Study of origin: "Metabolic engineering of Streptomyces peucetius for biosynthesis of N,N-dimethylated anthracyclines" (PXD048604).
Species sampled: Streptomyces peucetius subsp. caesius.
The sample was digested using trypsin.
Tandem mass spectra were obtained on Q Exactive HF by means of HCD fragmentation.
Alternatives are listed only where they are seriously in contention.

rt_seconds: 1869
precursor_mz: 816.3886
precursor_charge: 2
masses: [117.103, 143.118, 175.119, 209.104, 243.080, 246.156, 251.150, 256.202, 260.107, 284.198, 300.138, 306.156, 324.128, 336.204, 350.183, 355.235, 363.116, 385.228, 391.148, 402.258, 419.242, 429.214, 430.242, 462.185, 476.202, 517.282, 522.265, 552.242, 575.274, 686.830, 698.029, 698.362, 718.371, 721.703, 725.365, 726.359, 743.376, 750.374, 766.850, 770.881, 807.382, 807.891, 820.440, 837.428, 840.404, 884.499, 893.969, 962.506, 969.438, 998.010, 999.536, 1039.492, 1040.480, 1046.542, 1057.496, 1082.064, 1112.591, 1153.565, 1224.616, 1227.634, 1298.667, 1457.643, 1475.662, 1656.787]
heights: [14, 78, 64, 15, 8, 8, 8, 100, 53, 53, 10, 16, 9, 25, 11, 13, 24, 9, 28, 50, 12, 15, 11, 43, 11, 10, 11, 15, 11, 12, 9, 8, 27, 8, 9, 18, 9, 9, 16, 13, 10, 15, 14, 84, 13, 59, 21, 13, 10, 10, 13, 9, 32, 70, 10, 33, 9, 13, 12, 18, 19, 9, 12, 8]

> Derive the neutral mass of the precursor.
Taking the proton mass 1.00728 off the m/z and then multiplying by 2 gives 1630.763 Da.

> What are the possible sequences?
VC[Carbamidomethyl]MAIAENPEDARR (99%)

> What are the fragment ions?
175.119 is y1; 260.107 is b2; 402.258 is y3; 462.185 is b4; 1040.480 is y9-NH3; 391.148 is b3; 363.116 is internal C[Carbamidomethyl]MA; 726.359 is y6-NH3; 766.850 is y13²⁺; 807.891 is precursor-H2O²⁺ M+1; 429.214 is y7²⁺; 1153.565 is y10-NH3; 840.404 is y7-NH3; 686.830 is y12²⁺; 1224.616 is y11-NH3; 476.202 is internal C[Carbamidomethyl]MAI; 575.274 is b5; 807.382 is precursor-H2O²⁺; 1057.496 is y9; 969.438 is y8-NH3; 517.282 is y4; 725.365 is y6-H2O; 1457.643 is b13; 1039.492 is y9-H2O; 385.228 is y3-NH3; 743.376 is y6

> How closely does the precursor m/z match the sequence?
Theory gives m/z 816.3851; the error is then +4.3 ppm.